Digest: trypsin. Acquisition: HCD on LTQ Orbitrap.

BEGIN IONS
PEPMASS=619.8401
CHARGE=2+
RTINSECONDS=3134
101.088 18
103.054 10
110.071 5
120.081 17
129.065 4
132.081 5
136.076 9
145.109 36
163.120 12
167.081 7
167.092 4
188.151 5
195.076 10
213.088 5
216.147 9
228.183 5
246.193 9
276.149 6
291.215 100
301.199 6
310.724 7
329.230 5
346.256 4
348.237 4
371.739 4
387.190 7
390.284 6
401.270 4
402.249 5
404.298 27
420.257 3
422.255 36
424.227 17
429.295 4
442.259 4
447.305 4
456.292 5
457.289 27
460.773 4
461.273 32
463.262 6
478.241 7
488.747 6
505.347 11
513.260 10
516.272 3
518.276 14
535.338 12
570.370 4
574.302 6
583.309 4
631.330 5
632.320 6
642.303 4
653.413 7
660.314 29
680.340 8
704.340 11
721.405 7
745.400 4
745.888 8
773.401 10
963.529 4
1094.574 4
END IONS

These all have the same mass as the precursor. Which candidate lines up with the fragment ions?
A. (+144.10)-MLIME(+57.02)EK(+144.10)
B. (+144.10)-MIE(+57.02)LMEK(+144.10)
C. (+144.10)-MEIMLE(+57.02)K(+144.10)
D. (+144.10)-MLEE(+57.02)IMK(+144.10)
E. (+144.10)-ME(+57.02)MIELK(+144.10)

Which one? D, (+144.10)-MLEE(+57.02)IMK(+144.10). Matched b and y ions by option: 4 for A, 4 for B, 5 for C, 8 for D and 4 for E.

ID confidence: 0.90
What each peak is:
- cleaved tag, 145.109
- b1, 276.149
- y1, 291.215
- y2, 422.255
- b3, 518.276
- y3, 535.338
- b4, 704.340
- y4, 721.405
- y6, 963.529